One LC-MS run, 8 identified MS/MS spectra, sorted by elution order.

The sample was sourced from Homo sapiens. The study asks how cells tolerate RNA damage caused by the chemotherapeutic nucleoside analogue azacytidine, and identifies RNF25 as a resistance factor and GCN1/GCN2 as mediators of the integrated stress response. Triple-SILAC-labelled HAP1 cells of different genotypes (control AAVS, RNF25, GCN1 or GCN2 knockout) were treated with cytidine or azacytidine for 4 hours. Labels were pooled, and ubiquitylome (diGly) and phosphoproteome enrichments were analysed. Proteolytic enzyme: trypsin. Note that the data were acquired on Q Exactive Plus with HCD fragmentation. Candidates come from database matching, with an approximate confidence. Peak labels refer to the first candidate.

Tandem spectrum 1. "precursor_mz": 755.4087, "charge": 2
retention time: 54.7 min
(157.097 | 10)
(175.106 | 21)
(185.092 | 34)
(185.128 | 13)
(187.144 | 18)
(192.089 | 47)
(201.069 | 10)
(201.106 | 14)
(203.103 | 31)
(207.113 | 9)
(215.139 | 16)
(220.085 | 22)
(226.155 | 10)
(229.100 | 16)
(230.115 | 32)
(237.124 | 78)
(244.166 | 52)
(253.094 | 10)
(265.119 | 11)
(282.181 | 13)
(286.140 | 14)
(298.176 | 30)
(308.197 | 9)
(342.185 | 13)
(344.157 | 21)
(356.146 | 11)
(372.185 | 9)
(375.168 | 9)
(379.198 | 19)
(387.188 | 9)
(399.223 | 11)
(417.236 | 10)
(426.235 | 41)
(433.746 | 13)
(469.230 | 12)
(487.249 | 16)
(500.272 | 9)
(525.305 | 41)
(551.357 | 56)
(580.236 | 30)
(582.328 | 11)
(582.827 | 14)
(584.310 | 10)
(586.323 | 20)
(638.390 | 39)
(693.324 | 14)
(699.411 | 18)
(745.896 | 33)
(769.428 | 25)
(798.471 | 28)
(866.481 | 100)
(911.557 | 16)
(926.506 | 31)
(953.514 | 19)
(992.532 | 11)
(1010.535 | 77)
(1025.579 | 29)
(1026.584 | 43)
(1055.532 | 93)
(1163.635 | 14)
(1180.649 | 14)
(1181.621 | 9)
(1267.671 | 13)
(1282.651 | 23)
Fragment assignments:
226.155: y2-H2O
244.166: y2
551.357: y5
584.310: b4
926.506: y8
1025.579: y9
ID: [Acetyl]-AEK[GG]VNNFPPLPK (confidence 90%)

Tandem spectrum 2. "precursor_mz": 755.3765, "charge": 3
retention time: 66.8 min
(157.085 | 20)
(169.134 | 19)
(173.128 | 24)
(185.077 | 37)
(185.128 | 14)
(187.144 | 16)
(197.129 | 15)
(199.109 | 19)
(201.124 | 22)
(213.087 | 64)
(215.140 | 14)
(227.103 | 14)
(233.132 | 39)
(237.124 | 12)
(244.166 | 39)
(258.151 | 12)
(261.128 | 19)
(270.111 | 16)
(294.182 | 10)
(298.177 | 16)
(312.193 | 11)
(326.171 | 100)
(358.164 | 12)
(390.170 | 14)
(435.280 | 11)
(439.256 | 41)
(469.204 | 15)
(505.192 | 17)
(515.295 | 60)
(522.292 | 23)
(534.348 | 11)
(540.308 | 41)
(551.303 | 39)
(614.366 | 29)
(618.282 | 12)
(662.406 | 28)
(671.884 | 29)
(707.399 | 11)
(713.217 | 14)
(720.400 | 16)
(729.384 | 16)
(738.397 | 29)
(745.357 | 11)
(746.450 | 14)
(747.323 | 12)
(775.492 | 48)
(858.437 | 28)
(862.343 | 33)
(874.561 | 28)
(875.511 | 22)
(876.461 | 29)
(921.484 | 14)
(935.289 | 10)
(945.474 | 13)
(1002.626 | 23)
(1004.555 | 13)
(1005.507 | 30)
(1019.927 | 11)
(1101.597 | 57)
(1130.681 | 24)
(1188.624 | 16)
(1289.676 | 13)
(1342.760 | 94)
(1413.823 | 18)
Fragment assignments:
197.129: b2-CH4SO
233.132: a2
244.166: y2
261.128: b2
326.171: b3-CH4SO
358.164: int(LED)
390.170: b3
505.192: b4
551.303: y8(2+)
618.282: b5
745.357: int(PEEFK[GG])
746.450: y5
747.323: b6
858.437: int(PEEFK[GG]L)
862.343: b7
875.511: y6
1004.555: y7
1101.597: y8
1188.624: y9
1289.676: y10
ID: M[Oxidation]LEDLEDLTSPEEFK[GG]LPK (confidence 95%)

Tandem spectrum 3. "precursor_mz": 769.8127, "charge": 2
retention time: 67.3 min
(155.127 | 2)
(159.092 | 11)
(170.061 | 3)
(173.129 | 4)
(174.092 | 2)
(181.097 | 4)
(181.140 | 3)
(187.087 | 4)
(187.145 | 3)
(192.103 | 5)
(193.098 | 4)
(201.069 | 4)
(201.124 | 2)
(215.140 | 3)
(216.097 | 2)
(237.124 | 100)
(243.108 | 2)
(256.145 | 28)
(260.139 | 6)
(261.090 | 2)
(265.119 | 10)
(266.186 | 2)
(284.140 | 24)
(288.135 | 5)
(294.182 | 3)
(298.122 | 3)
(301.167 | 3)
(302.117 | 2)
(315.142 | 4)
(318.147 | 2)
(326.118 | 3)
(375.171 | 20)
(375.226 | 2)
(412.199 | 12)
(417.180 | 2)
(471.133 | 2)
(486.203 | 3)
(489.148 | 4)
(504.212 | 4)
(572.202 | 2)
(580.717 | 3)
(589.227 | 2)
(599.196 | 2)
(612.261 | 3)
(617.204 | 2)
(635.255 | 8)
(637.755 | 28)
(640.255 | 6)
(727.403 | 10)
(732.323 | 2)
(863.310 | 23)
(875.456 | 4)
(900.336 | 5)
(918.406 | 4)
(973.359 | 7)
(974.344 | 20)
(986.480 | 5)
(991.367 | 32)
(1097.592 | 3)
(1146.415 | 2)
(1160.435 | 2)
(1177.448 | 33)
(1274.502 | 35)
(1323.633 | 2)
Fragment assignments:
159.092: imm W
237.124: a2
256.145: int(PW-CO)
261.090: int(ME)
265.119: b2
284.140: int(PW)
375.171: y2
412.199: int(PWQ)
471.133: int(C[+125.0477]ME-H2O)
486.203: y3-H2O
489.148: int(C[+125.0477]ME)
504.212: y3
580.717: y7-NH3(2+)
589.227: y7(2+)
617.204: int(QC[+125.0477]ME)
635.255: y4
637.755: y8(2+)
640.255: int(PWQC[+125.0477])
863.310: y5
900.336: int(PWQC[+125.0477]ME)
973.359: y6-H2O
974.344: y6-NH3
991.367: y6
1160.435: y7-NH3
1177.448: y7
1274.502: y8
ID: TYPWQC[+125.0477]MEC[+125.0477]K (confidence 90%)

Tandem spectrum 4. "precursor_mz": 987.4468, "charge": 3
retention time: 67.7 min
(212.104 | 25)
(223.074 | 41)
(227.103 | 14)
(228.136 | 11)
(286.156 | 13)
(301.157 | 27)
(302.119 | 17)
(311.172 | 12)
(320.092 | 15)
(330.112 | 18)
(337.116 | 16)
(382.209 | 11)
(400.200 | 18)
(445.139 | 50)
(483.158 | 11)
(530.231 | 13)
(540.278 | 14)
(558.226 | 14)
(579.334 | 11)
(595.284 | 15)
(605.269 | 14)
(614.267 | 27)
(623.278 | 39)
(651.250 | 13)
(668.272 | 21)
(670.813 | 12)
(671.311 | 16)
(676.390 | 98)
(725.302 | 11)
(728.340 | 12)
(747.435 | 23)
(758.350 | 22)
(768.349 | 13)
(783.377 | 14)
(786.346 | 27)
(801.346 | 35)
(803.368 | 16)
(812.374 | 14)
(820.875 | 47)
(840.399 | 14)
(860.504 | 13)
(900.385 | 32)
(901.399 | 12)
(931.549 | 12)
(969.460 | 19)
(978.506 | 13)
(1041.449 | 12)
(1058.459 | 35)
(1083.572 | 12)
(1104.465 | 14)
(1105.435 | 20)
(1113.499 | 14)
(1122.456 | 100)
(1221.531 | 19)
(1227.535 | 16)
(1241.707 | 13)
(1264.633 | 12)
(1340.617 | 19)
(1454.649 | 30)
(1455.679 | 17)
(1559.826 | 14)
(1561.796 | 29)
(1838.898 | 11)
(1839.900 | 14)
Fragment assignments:
212.104: int(GGP)
223.074: y2
227.103: int(PE)
228.136: int(NI)
286.156: int(WV)
302.119: a2
320.092: y3-NH3
330.112: b2
337.116: y3
400.200: int(NWV)
445.139: b3
483.158: y4-NH3
530.231: a4
540.278: int(PSQNI)
558.226: b4
605.269: b10-H2O(2+)
614.267: b10(2+)
651.250: y6-NH3
668.272: y6
670.813: b11(2+)
671.311: b11(2+) isotope
725.302: y7
801.346: b6
812.374: b13-NH3(2+)
820.875: b13(2+)
1058.459: y12-CH4SO
1105.435: y12-NH3
1113.499: b9
1122.456: y12
1221.531: y13
1227.535: b10
1340.617: b11
1454.649: b12
1838.898: b15
1839.900: b15 isotope
ID: TC[+125.0477]DIKDPSQNINWVVPEGGGGPAYNGM[+15.9949] (confidence 90%)

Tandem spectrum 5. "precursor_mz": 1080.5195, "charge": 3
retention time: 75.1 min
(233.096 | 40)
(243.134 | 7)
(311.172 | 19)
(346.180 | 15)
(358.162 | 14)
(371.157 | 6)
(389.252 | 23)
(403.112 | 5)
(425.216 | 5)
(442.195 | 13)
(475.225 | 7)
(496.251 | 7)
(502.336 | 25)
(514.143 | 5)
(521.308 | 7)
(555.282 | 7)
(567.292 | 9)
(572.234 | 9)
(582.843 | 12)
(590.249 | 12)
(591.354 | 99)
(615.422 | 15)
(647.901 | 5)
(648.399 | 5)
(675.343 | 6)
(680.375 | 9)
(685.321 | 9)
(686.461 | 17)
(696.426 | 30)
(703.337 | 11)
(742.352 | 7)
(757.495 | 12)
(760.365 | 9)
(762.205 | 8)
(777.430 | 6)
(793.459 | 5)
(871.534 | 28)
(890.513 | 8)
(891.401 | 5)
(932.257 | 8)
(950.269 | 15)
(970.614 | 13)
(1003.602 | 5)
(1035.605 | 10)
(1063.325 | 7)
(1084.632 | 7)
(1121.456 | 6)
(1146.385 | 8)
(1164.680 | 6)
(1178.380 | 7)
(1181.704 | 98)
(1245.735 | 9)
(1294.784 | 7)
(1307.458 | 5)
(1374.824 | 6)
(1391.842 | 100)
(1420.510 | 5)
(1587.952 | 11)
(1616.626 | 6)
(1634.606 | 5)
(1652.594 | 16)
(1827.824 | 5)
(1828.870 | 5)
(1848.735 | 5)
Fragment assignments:
233.096: b2
243.134: int(LE)
311.172: int(PNV)
346.180: b3
358.162: int(LED)
389.252: y2
403.112: int(GDDD)
425.216: int(PNVN)
475.225: b4
496.251: int(PNVNA)
502.336: y3
521.308: int(PLPNV)
567.292: int(PNVNAA)
572.234: b5-H2O
582.843: y10-NH3(2+)
590.249: b5
591.354: y10(2+)
615.422: y4
647.901: y11(2+)
648.399: y11(2+) isotope
675.343: a6
685.321: b6-H2O
686.461: y5
696.426: y12(2+)
703.337: b6
742.352: b7-H2O
757.495: y6
760.365: b7
871.534: y7
891.401: b8
970.614: y8
1084.632: y9
1121.456: b10
1164.680: y10-NH3
1181.704: y10
1294.784: y11
1374.824: y12-NH3
1391.842: y12
1587.952: y14
1634.606: b15-H2O
1652.594: b15
1848.735: b17
ID: TMLEDLGMDDEGDDDPVPLPNVNAAILK[GG]K (confidence 99%)

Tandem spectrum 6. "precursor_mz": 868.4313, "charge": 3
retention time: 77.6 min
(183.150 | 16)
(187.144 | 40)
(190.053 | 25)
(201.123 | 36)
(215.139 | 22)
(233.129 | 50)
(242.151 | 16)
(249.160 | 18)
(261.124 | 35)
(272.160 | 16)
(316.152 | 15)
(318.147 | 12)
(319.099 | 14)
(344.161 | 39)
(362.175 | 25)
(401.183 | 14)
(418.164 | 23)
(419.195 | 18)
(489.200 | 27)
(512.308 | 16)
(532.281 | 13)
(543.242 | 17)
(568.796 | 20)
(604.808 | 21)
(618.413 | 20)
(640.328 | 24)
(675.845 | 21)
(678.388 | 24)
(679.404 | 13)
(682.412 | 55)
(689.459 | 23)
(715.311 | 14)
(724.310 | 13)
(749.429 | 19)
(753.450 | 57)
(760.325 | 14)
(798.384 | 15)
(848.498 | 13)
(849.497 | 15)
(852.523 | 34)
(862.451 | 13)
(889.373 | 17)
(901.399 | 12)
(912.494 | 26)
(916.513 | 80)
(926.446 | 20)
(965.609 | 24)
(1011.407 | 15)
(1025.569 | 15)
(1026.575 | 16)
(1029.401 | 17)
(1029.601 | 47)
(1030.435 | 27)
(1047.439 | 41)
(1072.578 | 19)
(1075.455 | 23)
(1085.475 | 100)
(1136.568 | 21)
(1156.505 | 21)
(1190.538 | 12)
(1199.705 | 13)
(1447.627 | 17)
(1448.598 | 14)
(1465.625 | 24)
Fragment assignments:
201.123: b2
316.152: b3
678.388: y6
749.429: y7
760.325: b7
889.373: b8
912.494: y8
1025.569: y9
1026.575: y9 isotope
1047.439: b10
1447.627: b14-H2O
1448.598: b14-NH3
1465.625: b14
ID: TVDGMQQEGTPYTGILYAGIM[Oxidation]LTK (confidence 90%)

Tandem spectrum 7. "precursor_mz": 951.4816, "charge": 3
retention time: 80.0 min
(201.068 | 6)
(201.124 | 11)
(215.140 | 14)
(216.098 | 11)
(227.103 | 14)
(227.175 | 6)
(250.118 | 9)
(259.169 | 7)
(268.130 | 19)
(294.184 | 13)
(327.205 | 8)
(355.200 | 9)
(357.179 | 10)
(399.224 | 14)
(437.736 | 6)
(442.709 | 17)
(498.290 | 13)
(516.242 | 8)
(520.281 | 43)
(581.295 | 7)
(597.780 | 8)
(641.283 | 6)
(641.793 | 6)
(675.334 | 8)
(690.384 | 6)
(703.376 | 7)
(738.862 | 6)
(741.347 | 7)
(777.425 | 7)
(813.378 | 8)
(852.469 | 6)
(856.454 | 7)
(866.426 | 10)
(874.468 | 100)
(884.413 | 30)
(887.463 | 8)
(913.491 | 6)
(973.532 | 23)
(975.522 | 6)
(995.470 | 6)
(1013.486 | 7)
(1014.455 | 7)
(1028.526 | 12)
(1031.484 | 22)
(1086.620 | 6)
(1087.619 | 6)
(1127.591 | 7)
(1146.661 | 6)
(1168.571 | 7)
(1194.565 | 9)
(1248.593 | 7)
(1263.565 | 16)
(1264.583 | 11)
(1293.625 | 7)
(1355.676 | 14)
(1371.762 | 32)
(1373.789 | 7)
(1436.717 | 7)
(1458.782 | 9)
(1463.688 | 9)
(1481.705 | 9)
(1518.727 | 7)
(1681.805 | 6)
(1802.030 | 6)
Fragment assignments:
201.124: int(SL)
215.140: int(TL)
227.103: int(PE)
294.184: y2
355.200: int(PSGL)
357.179: b4
399.224: int(PSTL)
437.736: y8(2+)
520.281: y4
581.295: int(PSGLPE)
690.384: y6
777.425: y7
813.378: b9
856.454: y8-H2O
874.468: y8
884.413: b10
973.532: y9
1013.486: b11-H2O
1014.455: b11-NH3
1031.484: b11
1086.620: y10
1087.619: y10 isotope
1194.565: b12
1263.565: b13-H2O
1371.762: y13
1458.782: y14
1463.688: b15-H2O
1481.705: b15
ID: TPASPSSANAFYSLSPSTLVPSGLPEFK (confidence 98%)

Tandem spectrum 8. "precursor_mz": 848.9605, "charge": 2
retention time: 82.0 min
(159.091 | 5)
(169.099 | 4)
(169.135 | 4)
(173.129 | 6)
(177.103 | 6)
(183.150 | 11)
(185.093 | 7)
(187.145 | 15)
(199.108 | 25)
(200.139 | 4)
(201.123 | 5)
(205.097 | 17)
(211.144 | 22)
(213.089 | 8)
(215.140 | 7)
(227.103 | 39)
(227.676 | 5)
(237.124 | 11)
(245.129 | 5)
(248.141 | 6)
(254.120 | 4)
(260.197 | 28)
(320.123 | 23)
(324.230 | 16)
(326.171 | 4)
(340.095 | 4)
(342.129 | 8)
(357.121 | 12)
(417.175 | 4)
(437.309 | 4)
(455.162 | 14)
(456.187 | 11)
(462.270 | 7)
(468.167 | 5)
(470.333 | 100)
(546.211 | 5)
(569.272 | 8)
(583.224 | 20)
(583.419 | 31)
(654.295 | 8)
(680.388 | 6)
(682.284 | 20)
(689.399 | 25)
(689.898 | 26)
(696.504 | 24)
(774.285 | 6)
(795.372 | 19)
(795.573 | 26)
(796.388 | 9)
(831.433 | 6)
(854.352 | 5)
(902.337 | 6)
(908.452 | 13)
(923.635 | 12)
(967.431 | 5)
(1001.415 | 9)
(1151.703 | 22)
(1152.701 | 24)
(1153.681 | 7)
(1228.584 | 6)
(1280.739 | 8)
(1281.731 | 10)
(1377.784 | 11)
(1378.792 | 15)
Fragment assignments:
177.103: a2
183.150: int(LP-CO)
185.093: int(DP-CO)
199.108: int(PE-CO)
205.097: b2
211.144: int(LP)
213.089: int(DP)
227.103: int(PE)
260.197: y2
320.123: b3
324.230: int(ILP)
342.129: int(DPE)
357.121: int(C[+125.0477]Q)
417.175: b4
455.162: int(PEC[+125.0477])
470.333: y4
546.211: b5
583.419: y5
680.388: y11-H2O(2+)
682.284: int(PEC[+125.0477]QV)
689.399: y11(2+)
689.898: y11(2+) isotope
696.504: y6
774.285: b6
795.372: int(PEC[+125.0477]QVI)
795.573: y7
902.337: b7
923.635: y8
1001.415: b8
1151.703: y9
1152.701: y9 isotope
1280.739: y10
1377.784: y11
1378.792: y11 isotope
ID: FGDPEC[+125.0477]QVILPLLK (confidence 90%)